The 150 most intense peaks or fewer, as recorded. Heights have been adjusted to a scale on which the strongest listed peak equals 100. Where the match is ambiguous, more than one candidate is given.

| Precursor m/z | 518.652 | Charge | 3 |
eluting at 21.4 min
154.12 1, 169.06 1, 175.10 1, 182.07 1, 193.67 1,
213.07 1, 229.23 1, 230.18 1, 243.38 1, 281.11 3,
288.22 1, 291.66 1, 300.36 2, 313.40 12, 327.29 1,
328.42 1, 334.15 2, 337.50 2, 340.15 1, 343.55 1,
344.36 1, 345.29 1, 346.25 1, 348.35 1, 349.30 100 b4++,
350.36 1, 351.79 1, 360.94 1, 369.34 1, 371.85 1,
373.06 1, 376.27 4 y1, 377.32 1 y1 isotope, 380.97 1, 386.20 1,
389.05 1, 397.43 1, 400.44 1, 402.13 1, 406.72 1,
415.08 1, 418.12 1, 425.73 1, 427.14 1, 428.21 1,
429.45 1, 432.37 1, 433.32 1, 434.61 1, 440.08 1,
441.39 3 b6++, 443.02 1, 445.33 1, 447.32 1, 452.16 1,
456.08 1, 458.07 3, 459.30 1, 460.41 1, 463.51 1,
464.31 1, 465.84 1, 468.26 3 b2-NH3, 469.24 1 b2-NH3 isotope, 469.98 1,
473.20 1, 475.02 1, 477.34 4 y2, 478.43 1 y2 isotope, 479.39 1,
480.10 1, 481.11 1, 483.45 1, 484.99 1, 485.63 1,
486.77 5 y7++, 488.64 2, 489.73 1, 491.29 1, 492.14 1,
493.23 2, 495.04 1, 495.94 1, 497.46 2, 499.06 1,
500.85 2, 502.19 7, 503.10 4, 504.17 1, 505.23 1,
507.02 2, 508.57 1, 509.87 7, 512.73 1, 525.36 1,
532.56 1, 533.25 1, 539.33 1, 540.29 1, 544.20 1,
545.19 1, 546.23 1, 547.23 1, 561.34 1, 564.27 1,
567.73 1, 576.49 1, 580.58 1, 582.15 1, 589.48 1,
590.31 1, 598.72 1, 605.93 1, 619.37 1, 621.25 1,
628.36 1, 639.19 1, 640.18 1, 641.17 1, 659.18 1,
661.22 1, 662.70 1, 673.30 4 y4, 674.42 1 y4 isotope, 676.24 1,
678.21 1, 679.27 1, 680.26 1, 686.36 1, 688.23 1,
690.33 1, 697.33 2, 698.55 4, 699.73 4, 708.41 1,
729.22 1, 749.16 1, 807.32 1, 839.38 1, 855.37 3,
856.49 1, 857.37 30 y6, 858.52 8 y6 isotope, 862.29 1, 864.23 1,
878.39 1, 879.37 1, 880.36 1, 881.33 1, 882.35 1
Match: [TMT6plex]-RVPDPSPVTK[TMT6plex], near certain, 99%
Theoretical neutral mass: 1552.9343 Da | Explained intensity: 54% | Bonds covered: 5 of 9 | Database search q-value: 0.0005 | Neutral mass: 1552.934 Da

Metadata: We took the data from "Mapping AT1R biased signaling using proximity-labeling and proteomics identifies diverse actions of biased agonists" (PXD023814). Taxon: Homo sapiens. The study maps proteins near the angiotensin II type 1 receptor (AT1R) after stimulation with six ligands of different bias (full agonist, partial agonist, G protein-biased and beta-arrestin-biased agonists) at 90 s, 10 min and 60 min, using APEX peroxidase proximity labeling in receptor-overexpressing cells. Biotinylated proteins were enriched and quantified by multiplexed TMT proteomics, with four independent experiments per time point. Sample conditions: material: cells (streptavidin-enriched proximity-labeled proteins); genotype: doxycycline-inducible AT1R-APEX overexpression; extract: biotin-streptavidin enrichment; method: TMT multiplexed labeling, Orbitrap. Proteins were digested with trypsin. Fragmentation was carried out by CID. Expect fragment mass errors of up to 0.5 m/z.